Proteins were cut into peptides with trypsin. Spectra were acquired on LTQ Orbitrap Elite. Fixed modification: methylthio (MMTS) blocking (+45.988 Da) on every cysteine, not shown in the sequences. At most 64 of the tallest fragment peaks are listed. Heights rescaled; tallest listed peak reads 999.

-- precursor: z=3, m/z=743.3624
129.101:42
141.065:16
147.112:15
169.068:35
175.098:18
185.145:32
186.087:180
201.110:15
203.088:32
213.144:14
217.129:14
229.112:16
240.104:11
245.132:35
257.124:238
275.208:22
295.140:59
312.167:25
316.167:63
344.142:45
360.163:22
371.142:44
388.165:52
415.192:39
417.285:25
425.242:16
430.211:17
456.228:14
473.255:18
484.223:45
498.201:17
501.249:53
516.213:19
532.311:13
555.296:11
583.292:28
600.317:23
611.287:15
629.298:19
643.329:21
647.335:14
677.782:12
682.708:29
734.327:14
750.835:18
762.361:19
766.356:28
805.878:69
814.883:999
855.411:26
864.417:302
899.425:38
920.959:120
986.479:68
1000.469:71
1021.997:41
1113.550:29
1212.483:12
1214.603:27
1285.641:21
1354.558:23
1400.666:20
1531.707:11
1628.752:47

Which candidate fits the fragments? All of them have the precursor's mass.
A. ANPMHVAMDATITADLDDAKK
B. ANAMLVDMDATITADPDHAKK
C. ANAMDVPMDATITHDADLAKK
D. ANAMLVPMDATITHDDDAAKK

The answer is D. Number of matched b and y ions: 4 for A, 13 for B, 8 for C and 26 for D.

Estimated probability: 0.99
Annotation: 147.112 y1 +K | 275.208 y2 +K | 417.285 y4 +AA | 532.311 y5 +D | 647.335 y6 +D | 762.361 y7 +D | 899.425 y8 +H | 1000.469 y9 +T | 1113.550 y10 +I | 1214.603 y11 +T | 1285.641 y12 +A | 643.329 y12++ | 1400.666 y13 +D | 1531.707 y14 +M | 766.356 y14++ | 1628.752 y15 +P | 814.883 y15++ | 864.417 y16++ +V | 920.959 y17++ +L | 986.479 y18++ +M | 1021.997 y19++ +A | 186.087 b2 +AN | 257.124 b3 +A | 388.165 b4 +M | 501.249 b5 +L | 600.317 b6 +V | 129.101 y1-H2O | 805.878 y15-H2O++ | 855.411 y16-H2O++ | 371.142 b4-NH3 | 484.223 b5-NH3 | 583.292 b6-NH3 | 473.255 a5 | 245.132 ML internal | 316.167 AML internal | 430.211 NAML internal | 516.213 PMDAT internal | 629.298 PMDATI internal